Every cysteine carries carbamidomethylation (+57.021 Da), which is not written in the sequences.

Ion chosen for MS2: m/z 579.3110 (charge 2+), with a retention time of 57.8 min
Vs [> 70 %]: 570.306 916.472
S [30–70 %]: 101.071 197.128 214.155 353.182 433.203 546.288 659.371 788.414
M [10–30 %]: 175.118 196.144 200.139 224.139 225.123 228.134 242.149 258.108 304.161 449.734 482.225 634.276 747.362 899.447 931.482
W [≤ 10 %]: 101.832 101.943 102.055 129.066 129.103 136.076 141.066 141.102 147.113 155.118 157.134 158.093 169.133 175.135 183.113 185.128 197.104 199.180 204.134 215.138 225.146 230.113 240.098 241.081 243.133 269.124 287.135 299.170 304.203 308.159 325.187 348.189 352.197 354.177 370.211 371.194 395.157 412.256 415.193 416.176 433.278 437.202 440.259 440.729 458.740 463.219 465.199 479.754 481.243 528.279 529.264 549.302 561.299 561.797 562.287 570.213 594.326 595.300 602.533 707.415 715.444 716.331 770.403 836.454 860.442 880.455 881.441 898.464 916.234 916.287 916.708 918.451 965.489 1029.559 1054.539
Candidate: QLQELIEER, probability 99%
Modifications: none; Intensity explained: 72%; Bonds covered: 8 of 8; Protein: V-type ATP synthase alpha chain (atpA, A0A414L3Q8); Residues: 574-582; Protein's organism: Bacteroides intestinalis; Precursor neutral mass: 1156.607 Da; Order not shown by the fragments: none
Fragment assignments:
175.118 → y1
304.161 → y2
433.203 → y3
546.288 → y4
659.371 → y5
788.414 → y6
916.472 → y7
458.740 → y7^2+
1029.559 → y8
242.149 → b2
370.211 → b3
158.093 → y1-NH3
287.135 → y2-NH3
415.193 → y3-H2O
416.176 → y3-NH3
528.279 → y4-H2O
529.264 → y4-NH3
770.403 → y6-H2O
898.464 → y7-H2O
899.447 → y7-NH3
449.734 → y7-H2O^2+
224.139 → b2-H2O
225.123 → b2-NH3
352.197 → b3-H2O
353.182 → b3-NH3
481.243 → b4-H2O
482.225 → b4-NH3
594.326 → b5-H2O
836.454 → b7-H2O
965.489 → b8-H2O
101.071 → a1
214.155 → a2
570.306 → precursor-H2O^2+
215.138 → internal-EL-CO
230.113 → internal-QE-CO
240.098 → internal-QE-H2O
243.133 → internal-EL
258.108 → internal-QE
371.194 → internal-LQE
102.055 → Imm-E
Apparently also in the isolation window: NIALLGNDGSGK [z=2] - y1 147.113, y2 204.134, b2 228.134, b3 299.170, y4 348.189, b4 412.256, y7 634.276, y8 747.362, y9 860.442, y10 931.482

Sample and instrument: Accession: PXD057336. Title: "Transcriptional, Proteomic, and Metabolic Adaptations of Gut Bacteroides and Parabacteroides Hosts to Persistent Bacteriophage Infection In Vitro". Proteins were subjected to digestion with trypsin. Precursors were fragmented using HCD; instrument: Orbitrap Exploris 480.